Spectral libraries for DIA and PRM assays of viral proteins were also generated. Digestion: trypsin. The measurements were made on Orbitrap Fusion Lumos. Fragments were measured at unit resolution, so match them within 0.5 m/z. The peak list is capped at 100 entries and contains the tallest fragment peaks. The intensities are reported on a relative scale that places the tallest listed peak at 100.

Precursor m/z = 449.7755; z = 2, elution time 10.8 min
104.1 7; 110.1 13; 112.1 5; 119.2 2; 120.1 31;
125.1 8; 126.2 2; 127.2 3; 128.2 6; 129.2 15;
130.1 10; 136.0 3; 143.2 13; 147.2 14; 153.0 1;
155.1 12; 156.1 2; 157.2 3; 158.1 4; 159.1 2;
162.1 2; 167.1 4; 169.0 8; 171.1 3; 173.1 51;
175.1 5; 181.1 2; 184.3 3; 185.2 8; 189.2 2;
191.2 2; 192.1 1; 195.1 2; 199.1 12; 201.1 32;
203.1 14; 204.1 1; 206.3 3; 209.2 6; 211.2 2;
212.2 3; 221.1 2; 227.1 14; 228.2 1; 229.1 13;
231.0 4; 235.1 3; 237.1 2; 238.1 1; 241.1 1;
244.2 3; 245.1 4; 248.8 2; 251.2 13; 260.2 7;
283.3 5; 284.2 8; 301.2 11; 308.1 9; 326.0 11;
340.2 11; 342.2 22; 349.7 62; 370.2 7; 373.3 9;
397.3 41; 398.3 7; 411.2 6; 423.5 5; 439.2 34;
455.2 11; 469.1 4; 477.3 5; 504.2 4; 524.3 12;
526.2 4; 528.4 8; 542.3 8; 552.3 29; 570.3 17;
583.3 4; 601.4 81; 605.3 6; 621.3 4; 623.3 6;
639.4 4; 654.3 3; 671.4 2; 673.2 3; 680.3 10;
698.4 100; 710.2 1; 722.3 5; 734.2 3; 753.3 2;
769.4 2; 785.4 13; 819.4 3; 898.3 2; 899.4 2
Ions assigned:
ion	m/z
M immonium	104.1
y1	147.2
a2	173.1
b2	201.1
y2	260.2
y5^2	301.2
y6^2	349.7
y3	373.3
y4	504.2
b5	526.2
y5	601.4
b6-H2O	621.3
b6	639.4
y6	698.4
y7	785.4
Proposed peptides:
  LSPPMLLK: very high
Formula: C42H75N9O10S
Mass error: +0.8 ppm
Intensity explained: 41%
Backbone bonds with an ion: 7 of 7
Residues the ladder does not order: none